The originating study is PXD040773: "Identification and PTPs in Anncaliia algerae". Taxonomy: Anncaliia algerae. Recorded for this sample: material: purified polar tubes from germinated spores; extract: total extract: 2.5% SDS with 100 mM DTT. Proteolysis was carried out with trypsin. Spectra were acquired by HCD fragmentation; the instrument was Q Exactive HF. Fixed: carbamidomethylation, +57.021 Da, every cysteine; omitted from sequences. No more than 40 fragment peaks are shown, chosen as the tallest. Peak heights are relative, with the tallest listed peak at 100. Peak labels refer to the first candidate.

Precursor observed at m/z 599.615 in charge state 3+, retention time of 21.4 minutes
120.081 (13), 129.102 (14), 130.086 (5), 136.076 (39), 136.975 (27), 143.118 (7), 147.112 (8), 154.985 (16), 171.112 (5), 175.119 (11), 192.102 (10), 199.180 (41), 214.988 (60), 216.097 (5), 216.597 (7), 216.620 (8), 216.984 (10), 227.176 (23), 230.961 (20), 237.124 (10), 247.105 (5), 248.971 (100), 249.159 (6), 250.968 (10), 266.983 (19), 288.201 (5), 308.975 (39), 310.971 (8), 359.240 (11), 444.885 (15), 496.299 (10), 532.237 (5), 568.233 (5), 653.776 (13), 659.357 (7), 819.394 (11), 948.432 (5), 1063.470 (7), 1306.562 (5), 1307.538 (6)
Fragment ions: Imm-Y 136.076 | y1 175.119 | a2 199.180 | int(TGG) 216.097 | b2 227.176 | y2 288.201 | y3 359.240 | y4 496.299 | y8++ 532.237 | y11++ 653.776 | y5 659.357 | y6 819.394 | y7 948.432 | y8 1063.470 | y11 1306.562
Likeliest peptide: LLYTGGEDECYHAIR, high
Calculated monoisotopic mass: 1795.8199 Da
Explained intensity: 31%
Bond coverage: 10 of 14
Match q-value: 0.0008
From protein: Elongation factor 2 (H312_02739, A0A059EXU3)
Observed mass: 1795.823 Da